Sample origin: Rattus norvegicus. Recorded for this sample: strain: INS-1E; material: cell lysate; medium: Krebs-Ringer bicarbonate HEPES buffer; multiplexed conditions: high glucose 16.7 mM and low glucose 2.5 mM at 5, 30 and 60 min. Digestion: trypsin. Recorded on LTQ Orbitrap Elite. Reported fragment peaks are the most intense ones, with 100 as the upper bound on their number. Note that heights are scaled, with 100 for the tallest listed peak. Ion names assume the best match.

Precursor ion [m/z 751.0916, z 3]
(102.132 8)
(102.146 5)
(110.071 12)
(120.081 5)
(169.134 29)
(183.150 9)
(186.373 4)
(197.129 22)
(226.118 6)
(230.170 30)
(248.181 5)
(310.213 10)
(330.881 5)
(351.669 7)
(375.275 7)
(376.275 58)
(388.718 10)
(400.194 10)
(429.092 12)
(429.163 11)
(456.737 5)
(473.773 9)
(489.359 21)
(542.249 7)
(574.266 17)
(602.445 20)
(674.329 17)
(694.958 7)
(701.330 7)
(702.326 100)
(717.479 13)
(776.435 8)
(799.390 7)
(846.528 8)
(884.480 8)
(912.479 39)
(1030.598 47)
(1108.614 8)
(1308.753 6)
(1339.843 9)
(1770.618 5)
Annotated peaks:
- 169.134: int(PV-CO)
- 197.129: int(PV)
- 226.118: int(QP)
- 230.170: whole tag
- 310.213: int(LPV)
- 376.275: y1
- 429.163: int(PSED)
- 489.359: y2
- 542.249: int(PSEDL)
- 574.266: b4
- 602.445: y3
- 674.329: a5
- 702.326: b5
- 717.479: y4
- 799.390: b6
- 1030.598: y7
Top candidate: (tmt)-DDGGQPLPVLPSEDLLK(tmt)
Match confidence: 99%
Other contenders: none found
Chemical formula: C95[13C]8H169N21[15N]2O32
Theoretical neutral mass: 2250.2513 Da
Explained intensity: 66%
Cleavages seen: 8 of 16
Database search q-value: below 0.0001
Precursor neutral mass: 2250.253 Da